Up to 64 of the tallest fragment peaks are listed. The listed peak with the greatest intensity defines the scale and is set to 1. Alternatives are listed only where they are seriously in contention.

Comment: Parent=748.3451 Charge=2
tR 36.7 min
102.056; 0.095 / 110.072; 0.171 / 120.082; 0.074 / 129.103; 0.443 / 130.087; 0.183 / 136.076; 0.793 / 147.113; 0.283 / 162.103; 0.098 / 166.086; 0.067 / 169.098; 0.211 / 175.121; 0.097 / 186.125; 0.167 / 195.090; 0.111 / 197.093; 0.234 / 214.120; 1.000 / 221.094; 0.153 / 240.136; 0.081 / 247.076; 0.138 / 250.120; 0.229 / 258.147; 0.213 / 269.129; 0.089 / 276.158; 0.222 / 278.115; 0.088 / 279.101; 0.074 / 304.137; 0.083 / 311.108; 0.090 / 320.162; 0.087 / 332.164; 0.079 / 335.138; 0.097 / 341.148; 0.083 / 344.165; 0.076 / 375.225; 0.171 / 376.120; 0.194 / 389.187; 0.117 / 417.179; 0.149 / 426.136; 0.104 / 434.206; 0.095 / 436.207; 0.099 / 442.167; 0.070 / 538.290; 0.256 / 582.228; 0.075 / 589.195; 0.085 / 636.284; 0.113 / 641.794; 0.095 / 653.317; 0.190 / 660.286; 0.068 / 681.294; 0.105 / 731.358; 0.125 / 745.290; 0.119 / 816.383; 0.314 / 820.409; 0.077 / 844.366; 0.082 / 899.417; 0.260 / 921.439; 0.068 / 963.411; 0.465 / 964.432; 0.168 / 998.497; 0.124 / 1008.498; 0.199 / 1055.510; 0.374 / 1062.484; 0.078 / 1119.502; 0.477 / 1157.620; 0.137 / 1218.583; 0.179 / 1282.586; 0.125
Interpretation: VNYGVM(ox)YDYVEK [0.99]
Error: +3.7 ppm
Share of listed intensity explained: 70%
Species: Saccharomyces cerevisiae
Annotation: y_1 +K (147.11); y_2 +E (276.16); y_3 +V (375.23); y_4 +Y (538.29); y_5 +D (653.32); y_6 +Y (816.38); y_7 +M(ox) (963.41); y_8 +V (1062.48); y_9 +G (1119.50); y_10 +Y (1282.59); y_10 2+ (641.79); b_2 +VN (214.12); b_4 +YG (434.21); y_1-H2O (129.10); y_1-NH3 (130.09); y_2-H2O (258.15); y_5-NH3 (636.28); y_7-CH4SO (899.42); y_9-CH4SO (1055.51); b_2-NH3 (197.09); b_4-NH3 (417.18); a_2 (186.13); int YG (221.09); int NY-CO (250.12); int NY (278.12); int YD (279.10); int GVM(ox) (304.14); int M(ox)Y (311.11); int YGV (320.16); int NYG (335.14); int M(ox)YD (426.14); int M(ox)YDY (589.20); imm. E (102.06); imm. Y (136.08)

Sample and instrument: Species sampled: Saccharomyces cerevisiae. Sample conditions: material: mitochondria; genotype: fmp40 deletion; method: Orbitrap Exploris 480, DDA positive mode. Proteolysis: trypsin. Fragmentation was carried out by HCD.